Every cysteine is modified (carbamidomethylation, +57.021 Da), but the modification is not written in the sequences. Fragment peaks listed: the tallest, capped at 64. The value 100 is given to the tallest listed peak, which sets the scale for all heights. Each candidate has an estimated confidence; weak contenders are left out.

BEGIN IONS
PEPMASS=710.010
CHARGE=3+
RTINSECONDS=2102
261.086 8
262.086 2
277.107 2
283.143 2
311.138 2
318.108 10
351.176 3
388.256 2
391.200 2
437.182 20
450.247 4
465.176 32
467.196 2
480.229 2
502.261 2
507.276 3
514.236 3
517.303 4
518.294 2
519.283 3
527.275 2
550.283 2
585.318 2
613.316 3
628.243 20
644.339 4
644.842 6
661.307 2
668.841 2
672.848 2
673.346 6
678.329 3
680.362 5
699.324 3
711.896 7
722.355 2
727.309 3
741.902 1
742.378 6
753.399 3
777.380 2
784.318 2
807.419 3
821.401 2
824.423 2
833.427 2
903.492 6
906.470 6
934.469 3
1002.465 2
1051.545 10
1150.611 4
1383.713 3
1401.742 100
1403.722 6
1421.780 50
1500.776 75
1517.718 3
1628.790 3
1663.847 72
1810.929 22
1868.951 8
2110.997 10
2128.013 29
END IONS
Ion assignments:
388.256	y3 +LQK
517.303	y4 +E
680.362	y5 +Y
1051.545	y9
1150.611	y10 +V
644.339	y11++ +H
672.848	y12++ +G
1500.776	y14 +VG
1663.847	y15 +Y
1810.929	y16 +F
934.469	y17++ +G
261.086	b2 +YN[Ammonia-loss]
318.108	b3 +G
465.176	b4 +F
628.243	b5 +Y
727.309	b6 +V
906.470	y7-NH3
1383.713	y13-H2O
742.378	y14-NH3++
437.182	a4
2128.013	parent
283.143	int FY-CO
311.138	int FY
351.176	int VGGH
644.842	y11++ M+1
Best candidate: YN[Ammonia-loss]GFYVGGHVGADKYELQK
Certainty: 70%
Close rivals: none of these (prob. 30%)

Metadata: organism=Flavobacterium johnsoniae. Digest: trypsin. MS used: timsTOF Pro.